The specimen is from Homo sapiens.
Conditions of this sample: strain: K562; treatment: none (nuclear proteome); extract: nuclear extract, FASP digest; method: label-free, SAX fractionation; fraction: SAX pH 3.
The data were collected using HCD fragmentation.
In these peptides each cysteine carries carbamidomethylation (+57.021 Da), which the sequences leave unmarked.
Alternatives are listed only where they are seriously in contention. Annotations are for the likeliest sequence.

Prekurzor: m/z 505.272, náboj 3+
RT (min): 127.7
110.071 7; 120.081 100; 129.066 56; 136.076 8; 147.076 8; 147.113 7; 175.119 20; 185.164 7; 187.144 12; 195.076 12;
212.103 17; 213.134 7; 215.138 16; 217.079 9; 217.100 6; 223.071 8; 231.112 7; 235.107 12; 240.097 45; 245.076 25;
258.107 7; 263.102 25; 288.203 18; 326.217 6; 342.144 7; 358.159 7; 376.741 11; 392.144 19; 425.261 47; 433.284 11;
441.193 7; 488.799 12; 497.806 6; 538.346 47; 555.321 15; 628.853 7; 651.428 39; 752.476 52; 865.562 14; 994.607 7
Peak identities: 175.119 y1 | 288.203 y2 | 425.261 y3 | 213.134 y3++ | 538.346 y4 | 651.428 y5 | 326.217 y5++ | 752.476 y6 | 376.741 y6++ | 865.562 y7 | 433.284 y7++ | 994.607 y8 | 497.806 y8++ | 555.321 y9++ | 628.853 y10++ | 258.107 b2 | 488.799 y8-H2O++ | 240.097 b2-H2O | 187.144 int LT-CO | 215.138 int LT | 235.107 int FD-CO | 245.076 int DE | 263.102 int FD | 358.159 int DEL | 392.144 int FDE | 110.071 imm(H) | 120.081 imm(F)
What it could be:
1) EQFDELTLLHLR (0.99)
Mods: none | Molecular formula: C68H108N18O21 | Source protein: Heat shock protein 75 kDa, mitochondrial (TRAP1, Q12931) | Position in protein: 529-540 | Species: Homo sapiens | Neutral mass: 1512.794 Da | Order not fixed by the main ion series: E1-Q2